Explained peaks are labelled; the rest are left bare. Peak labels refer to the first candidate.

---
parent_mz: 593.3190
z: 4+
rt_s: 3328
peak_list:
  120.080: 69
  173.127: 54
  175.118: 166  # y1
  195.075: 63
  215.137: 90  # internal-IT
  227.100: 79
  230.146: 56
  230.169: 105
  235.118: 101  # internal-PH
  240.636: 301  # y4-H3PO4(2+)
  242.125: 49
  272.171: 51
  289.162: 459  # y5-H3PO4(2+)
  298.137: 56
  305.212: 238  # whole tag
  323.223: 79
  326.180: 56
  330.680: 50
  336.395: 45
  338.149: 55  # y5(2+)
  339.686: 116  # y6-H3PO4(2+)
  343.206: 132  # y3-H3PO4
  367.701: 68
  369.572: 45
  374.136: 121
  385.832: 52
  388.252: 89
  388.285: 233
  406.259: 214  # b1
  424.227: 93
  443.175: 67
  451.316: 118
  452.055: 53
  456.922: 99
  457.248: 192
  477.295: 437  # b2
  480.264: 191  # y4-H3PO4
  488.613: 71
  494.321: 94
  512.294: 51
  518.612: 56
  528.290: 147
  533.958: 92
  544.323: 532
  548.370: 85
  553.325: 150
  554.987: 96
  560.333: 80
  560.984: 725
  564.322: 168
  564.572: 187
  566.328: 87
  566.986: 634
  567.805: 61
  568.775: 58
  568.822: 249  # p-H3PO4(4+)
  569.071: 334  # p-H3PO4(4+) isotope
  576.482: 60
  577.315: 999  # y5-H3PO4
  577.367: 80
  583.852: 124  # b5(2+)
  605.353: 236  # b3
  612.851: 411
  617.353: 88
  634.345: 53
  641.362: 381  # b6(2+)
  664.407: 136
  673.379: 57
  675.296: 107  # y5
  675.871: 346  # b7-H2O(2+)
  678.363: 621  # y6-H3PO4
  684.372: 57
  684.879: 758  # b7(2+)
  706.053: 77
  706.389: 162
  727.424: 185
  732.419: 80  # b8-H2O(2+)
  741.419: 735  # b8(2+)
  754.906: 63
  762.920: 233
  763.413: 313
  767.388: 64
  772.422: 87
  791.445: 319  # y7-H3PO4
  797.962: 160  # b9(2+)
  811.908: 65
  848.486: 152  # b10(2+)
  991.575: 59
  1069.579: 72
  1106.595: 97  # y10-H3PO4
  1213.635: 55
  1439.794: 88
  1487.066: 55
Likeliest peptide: (+304.21)-TAQEK(+304.21)DSLITPHVS(+79.97)R
P(correct): 0.99
Runners-up: none found
Formula: C87[13C]14H171N24[15N]4O34P; Calculated mass: 2369.2601 Da; Error: -5.6 ppm; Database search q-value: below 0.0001; Measured neutral mass: 2369.247 Da; Order not fixed by the main ion series: E4-K5, P11-S14

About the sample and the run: Species listed for the study: Homo sapiens and Bos taurus. Sample details: strain: Expi293; material: cell line tryptic peptides; treatment: pooled quench conditions; extract: phosphopeptide enriched (Zr IMAC); pooled channels: Tris, hydroxylamine, methylamine quench. Digestion was done with trypsin. Mass spectrometer: Orbitrap Ascend. Fragmentation method: HCD.